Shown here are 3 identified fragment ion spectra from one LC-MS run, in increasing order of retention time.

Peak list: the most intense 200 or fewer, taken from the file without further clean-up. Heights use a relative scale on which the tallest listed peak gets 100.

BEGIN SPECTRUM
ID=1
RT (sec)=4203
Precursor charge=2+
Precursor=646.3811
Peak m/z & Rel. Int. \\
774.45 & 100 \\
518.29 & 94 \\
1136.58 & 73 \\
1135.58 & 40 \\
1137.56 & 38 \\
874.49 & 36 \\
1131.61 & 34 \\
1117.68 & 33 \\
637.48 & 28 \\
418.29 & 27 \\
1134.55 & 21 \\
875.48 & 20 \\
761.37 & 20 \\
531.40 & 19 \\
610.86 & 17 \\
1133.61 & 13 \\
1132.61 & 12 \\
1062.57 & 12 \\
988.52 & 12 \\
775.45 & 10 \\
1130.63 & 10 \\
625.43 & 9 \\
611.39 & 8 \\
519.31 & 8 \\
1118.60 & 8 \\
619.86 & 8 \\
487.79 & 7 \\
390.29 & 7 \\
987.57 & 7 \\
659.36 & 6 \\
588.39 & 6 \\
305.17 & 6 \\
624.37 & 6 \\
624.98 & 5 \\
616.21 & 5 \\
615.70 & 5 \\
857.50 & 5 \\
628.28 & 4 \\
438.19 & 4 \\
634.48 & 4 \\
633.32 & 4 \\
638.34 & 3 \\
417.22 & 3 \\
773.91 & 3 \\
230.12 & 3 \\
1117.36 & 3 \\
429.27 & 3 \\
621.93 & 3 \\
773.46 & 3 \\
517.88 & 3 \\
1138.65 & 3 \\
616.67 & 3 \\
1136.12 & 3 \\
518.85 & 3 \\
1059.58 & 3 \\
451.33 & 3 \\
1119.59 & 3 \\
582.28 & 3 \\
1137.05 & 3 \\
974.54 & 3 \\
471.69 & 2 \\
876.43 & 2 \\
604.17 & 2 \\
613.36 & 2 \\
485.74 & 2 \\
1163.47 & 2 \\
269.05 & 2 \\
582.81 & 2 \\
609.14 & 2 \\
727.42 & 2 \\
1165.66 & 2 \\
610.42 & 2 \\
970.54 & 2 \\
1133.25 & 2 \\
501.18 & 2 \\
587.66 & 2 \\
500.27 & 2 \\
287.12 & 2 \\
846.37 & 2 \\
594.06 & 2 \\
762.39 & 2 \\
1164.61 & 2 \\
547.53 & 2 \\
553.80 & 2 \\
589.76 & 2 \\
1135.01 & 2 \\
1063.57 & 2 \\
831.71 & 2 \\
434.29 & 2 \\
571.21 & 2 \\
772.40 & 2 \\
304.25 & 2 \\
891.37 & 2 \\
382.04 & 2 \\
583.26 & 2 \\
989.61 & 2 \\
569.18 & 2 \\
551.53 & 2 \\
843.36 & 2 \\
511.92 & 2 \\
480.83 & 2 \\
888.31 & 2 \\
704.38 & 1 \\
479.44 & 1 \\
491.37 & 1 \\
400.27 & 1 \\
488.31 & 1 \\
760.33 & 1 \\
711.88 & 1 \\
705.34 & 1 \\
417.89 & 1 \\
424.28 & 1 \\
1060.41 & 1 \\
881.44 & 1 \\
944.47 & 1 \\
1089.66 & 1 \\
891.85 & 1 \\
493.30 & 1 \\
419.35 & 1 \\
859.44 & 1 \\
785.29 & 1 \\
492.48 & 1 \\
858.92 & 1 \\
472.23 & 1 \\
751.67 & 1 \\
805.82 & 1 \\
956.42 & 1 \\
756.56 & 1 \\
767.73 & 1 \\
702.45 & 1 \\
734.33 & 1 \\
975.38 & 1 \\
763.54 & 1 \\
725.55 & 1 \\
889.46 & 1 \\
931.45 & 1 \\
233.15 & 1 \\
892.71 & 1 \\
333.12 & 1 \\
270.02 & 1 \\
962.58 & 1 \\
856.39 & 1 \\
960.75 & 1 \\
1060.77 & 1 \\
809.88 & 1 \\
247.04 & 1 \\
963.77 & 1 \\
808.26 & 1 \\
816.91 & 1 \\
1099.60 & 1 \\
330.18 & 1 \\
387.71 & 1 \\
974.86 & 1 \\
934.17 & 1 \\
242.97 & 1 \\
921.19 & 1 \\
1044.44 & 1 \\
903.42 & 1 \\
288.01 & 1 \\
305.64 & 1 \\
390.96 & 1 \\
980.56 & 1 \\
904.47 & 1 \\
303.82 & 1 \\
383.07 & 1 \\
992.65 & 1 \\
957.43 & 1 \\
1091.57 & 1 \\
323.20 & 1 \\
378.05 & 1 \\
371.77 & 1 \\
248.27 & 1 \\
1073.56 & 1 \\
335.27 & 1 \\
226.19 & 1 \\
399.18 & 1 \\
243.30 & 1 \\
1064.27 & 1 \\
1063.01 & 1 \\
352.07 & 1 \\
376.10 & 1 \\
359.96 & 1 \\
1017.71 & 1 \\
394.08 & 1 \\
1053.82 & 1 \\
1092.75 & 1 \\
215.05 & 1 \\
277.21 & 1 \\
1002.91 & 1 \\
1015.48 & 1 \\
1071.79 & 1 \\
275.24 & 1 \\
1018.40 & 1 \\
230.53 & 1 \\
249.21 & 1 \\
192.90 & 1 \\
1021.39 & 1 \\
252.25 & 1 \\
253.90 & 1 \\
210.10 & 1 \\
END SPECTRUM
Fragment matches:
mz,ion
417.22,y3 +LER
518.29,y4 +T
633.32,y5 +D
761.37,y7 +GA
874.49,y8 +L
418.29,b1 +[TMTpro]-L
531.40,b2 +L
588.39,b3 +G
659.36,b4 +A
774.45,b5 +D
988.52,b7 +TL
1117.68,b8 +E
500.27,y4-18
970.54,b7-18
390.29,a1
637.48,p-18(2+)
419.35,b1 isotope
762.39,y7 isotope
775.45,b5 isotope
989.61,b7 isotope
1118.60,b8 isotope
Matches:
1. [TMTpro]-LLGADTLER: 99%

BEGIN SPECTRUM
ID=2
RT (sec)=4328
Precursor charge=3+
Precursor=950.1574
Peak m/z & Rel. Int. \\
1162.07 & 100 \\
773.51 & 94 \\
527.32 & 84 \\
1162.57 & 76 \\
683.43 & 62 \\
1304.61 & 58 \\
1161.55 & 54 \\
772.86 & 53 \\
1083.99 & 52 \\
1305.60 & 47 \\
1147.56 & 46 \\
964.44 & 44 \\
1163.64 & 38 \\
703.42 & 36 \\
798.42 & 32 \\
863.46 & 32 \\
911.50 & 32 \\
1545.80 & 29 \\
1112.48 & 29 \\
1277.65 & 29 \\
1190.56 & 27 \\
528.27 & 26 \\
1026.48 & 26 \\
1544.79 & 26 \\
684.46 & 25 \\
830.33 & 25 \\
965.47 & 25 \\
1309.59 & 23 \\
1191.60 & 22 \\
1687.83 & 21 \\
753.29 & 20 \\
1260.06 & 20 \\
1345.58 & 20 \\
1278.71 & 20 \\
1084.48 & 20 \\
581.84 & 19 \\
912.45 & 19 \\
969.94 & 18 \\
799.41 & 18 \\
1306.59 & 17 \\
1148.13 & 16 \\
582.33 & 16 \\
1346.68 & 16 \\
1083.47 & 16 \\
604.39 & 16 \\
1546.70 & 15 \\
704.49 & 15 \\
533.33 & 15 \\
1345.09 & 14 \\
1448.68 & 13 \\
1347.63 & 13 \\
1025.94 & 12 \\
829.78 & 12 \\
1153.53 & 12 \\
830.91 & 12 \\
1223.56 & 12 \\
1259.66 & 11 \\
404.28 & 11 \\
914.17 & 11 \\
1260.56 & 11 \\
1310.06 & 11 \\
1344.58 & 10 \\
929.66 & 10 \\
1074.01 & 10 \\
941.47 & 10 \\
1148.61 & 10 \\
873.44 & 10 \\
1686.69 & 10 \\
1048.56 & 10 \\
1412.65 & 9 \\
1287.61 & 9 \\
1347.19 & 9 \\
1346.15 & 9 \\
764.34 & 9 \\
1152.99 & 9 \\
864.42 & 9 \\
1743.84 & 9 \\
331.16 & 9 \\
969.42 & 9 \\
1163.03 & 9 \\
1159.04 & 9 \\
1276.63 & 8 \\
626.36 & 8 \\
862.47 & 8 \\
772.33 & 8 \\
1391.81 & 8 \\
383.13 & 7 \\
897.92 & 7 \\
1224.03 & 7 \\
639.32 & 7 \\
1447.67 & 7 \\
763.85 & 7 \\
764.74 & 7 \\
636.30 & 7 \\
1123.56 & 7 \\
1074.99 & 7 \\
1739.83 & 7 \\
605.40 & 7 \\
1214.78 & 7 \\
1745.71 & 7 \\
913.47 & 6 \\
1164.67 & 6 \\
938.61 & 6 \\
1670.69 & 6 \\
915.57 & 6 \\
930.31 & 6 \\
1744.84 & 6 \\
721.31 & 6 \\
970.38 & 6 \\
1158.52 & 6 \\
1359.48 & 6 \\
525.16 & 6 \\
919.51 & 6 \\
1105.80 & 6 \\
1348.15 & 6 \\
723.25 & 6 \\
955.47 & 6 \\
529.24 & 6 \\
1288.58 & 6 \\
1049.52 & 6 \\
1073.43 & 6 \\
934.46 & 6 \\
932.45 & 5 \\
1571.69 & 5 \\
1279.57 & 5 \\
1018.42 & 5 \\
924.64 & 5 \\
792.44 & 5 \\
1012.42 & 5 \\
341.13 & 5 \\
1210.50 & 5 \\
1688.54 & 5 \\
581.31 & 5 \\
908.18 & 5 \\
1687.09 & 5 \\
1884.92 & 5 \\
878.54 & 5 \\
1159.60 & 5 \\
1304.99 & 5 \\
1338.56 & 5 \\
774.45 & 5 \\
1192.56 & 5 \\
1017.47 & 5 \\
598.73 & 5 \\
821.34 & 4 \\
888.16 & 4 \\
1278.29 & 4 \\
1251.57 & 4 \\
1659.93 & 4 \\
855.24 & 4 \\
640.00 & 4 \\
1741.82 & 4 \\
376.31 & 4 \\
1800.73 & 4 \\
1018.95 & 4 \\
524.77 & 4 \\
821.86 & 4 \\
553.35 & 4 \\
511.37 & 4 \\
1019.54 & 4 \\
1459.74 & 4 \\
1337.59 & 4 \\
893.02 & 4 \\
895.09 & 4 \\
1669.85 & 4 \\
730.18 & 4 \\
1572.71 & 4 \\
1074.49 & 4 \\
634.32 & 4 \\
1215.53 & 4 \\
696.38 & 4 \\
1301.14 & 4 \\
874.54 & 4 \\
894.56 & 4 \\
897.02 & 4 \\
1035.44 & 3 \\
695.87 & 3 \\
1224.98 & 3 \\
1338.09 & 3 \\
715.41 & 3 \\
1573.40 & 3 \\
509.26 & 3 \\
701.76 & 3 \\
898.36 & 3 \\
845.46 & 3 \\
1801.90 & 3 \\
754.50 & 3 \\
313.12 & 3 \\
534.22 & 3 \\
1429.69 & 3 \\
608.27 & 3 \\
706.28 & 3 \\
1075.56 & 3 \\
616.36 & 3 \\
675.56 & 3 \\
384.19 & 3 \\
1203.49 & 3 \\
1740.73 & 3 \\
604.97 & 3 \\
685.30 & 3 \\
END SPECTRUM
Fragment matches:
mz,ion
331.16,y3 +VGR
527.32,y5 +PV
626.36,y6 +V
683.43,y7 +G
798.42,y8 +D
911.50,y9 +L
1048.56,y10 +H
1162.57,y12 +GG
581.84,y12(2+)
1277.65,y13 +D
639.32,y13(2+)
695.87,y14(2+) +L
1447.67,y15 +G
1544.79,y16 +P
772.86,y16(2+)
830.33,y17(2+) +N
1884.92,y19 +PE
1074.01,y21(2+) +C[Carbamidomethyl]T
1159.04,y23(2+) +AV
1223.56,y24(2+) +E
404.28,b1 +[TMTpro]-V
533.33,b2 +E
604.39,b3 +A
703.42,b4 +V
863.46,b5 +C[Carbamidomethyl]
964.44,b6 +T
1190.56,b8 +PE
1304.61,b9 +N
1571.69,b12 +PGL
1686.69,b13 +D
1743.84,b14 +G
969.94,b16(2+) +GH
1026.48,b17(2+) +L
1083.99,b18(2+) +D
1112.48,b19(2+) +G
1161.55,b20(2+) +V
1260.06,b22(2+) +PV
845.46,b5-18
1287.61,b9-17
1276.63,a9
528.27,y5 isotope
534.22,b2 isotope
684.46,y7 isotope
704.49,b4 isotope
799.41,y8 isotope
864.42,b5 isotope
912.45,y9 isotope
965.47,b6 isotope
1049.52,y10 isotope
1191.60,b8 isotope
1288.58,b9-17 isotope
1545.80,y16 isotope
1572.71,b12 isotope
1744.84,b14 isotope
Matches:
1. [TMTpro]-VEAVC[Carbamidomethyl]TPENPGLDGGHLDGVPVVGR: 99%

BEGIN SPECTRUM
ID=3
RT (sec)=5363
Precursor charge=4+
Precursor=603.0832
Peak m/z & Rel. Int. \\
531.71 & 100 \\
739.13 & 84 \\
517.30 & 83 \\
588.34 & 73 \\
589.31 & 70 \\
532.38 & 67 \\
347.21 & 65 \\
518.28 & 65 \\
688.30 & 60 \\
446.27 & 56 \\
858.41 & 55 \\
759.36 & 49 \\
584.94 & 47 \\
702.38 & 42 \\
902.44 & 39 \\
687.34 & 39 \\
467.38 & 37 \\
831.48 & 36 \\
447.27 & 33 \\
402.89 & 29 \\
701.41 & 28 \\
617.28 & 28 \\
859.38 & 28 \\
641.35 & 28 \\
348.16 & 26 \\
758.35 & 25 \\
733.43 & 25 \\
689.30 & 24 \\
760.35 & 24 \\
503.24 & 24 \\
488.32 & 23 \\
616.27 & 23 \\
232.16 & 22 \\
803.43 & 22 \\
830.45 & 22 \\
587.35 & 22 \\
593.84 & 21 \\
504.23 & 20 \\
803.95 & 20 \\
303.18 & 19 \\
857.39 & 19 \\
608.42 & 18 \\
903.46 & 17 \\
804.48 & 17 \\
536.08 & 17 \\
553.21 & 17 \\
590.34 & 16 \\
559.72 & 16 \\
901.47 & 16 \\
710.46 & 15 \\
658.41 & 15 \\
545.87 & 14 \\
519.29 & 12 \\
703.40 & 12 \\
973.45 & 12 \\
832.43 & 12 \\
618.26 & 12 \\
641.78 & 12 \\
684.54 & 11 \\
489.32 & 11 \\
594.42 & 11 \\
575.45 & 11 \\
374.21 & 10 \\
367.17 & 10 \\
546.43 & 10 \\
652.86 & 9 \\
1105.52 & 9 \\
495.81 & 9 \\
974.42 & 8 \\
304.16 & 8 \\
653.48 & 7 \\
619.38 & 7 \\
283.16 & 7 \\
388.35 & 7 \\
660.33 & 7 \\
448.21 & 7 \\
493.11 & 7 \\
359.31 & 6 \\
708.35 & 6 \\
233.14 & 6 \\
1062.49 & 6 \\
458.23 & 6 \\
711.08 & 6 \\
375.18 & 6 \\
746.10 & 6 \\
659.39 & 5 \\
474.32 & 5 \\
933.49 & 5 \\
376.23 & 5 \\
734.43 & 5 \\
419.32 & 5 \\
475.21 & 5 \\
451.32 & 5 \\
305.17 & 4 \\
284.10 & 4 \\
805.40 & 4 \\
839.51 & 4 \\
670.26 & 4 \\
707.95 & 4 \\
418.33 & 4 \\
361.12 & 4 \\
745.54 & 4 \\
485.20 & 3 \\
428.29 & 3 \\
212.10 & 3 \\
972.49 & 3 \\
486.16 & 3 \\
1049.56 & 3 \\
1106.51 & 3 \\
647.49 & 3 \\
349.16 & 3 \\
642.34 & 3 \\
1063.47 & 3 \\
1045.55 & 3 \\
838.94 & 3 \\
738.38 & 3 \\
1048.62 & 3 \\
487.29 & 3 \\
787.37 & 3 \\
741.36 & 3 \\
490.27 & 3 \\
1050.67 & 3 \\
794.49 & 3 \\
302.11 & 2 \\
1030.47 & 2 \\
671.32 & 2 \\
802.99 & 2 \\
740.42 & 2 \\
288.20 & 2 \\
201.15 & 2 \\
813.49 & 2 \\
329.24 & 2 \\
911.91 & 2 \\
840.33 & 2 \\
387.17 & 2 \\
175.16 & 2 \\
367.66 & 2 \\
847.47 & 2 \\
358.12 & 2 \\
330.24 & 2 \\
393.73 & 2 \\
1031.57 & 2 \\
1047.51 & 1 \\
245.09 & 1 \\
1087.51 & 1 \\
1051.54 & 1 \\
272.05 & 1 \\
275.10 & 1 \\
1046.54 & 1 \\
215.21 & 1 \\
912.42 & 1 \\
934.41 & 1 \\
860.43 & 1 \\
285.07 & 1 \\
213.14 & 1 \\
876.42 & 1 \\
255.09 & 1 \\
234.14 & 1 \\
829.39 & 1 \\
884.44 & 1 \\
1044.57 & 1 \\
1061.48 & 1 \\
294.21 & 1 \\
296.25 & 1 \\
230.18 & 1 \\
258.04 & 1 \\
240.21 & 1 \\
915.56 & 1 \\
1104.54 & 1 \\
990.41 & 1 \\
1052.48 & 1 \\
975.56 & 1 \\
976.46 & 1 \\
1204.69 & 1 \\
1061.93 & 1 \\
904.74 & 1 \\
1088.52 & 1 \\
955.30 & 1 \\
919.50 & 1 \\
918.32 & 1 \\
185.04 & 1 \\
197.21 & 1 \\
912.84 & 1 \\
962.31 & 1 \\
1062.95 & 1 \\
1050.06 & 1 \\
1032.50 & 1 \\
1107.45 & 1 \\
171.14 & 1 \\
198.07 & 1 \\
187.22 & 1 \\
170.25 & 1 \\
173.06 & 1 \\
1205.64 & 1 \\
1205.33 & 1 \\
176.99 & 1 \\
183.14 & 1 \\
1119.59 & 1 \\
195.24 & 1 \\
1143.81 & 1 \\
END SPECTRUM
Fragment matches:
mz,ion
288.20,y2 +LR
359.31,y3 +A
488.32,y4 +E
587.35,y5 +V
658.41,y6 +A
545.87,y7(2+) +K[TMTpro]
652.86,y9(2+) +VD
710.46,y10(2+) +D
739.13,y11(2+) +G
803.43,y12(2+) +E
536.08,y12(3+)
838.94,y13(2+) +A
733.43,b4
933.49,b6 +AE
1105.52,b8 +GD
553.21,b8(2+)
972.49,b7-18
593.84,b9-18(2+)
402.89,y8(3+) or b5(2+)
641.35,y6-17 or y15(3+)
659.39,y6 isotope
734.43,b4 isotope
934.41,b6 isotope
1106.51,b8 isotope
Matches:
1. [TMTpro]-ALDEAEGDVDK[TMTpro]AVEALR: 99%

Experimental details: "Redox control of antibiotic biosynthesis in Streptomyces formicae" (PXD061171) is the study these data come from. Source species: Streptomyces formicae. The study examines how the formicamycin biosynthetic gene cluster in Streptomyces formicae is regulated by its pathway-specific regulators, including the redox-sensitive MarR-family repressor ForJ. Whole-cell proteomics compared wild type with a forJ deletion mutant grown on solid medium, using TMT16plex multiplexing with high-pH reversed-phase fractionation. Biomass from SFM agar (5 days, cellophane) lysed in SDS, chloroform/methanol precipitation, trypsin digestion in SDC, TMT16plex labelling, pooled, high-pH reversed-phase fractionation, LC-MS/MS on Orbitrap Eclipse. Experimental condition: material: whole-cell biomass; medium: SFM agar; time: 5 days growth. Protease for the digest: trypsin. Acquisition: CID on Orbitrap Eclipse. Low-resolution MS/MS; allow 0.5 m/z on fragment masses.